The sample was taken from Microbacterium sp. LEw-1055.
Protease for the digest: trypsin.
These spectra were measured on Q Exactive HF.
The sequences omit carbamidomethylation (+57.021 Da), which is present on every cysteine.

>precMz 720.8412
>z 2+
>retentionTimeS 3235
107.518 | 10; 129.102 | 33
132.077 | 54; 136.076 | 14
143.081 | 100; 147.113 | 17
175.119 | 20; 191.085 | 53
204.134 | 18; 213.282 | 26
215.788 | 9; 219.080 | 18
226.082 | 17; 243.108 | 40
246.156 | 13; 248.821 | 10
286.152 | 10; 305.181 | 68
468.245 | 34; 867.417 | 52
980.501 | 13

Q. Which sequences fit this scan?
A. SMNQLGNDLYTGK
Probability: 0.99

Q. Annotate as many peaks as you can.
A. y_1-18 = 129.102; imm(Y) = 136.076; y_1 = 147.113; a_2 = 191.085; y_2 = 204.134; b_2 = 219.080; int(NQ) = 243.108; y_3 = 305.181; y_4 = 468.245; y_8 = 867.417; y_9 = 980.501